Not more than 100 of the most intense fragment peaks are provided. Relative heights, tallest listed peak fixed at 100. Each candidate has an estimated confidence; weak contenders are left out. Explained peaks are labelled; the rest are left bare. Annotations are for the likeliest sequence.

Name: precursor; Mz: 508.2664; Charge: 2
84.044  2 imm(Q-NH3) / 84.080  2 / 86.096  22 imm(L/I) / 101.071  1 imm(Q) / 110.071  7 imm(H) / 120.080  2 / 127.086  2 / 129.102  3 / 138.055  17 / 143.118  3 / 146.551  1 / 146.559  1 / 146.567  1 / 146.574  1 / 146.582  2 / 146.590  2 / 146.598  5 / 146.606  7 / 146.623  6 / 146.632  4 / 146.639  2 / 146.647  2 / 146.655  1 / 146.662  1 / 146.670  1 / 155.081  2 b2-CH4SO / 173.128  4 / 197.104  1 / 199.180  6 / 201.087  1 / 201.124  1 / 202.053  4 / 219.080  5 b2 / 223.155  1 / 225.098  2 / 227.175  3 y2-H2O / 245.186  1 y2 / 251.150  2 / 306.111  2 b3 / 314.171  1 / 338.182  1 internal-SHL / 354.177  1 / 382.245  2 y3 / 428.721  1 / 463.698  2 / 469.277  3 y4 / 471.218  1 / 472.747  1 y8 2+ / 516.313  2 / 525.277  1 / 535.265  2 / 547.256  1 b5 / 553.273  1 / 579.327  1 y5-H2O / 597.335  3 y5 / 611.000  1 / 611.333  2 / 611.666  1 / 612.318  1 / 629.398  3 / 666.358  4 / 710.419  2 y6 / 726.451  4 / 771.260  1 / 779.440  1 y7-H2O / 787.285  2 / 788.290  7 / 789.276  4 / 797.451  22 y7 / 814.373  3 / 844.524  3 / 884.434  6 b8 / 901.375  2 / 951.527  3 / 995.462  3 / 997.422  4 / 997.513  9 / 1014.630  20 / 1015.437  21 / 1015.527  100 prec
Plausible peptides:
* AM[+15.9949]SLQSHLI [confident]
PTMs: oxidation on M2
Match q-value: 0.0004
Observed mass: 1014.518 Da

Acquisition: Derived from Homo sapiens. The sample: run type: fraction series; strain: SK-N-MC expressing HLA-A*02:01; material: cells; health: Ewing sarcoma; treatment: untreated; extract: HLA class I peptides (bb7.2 immunoprecipitation); fraction: 2. Digestion: none; peptides measured without protease treatment. The measurements were made on Orbitrap Fusion.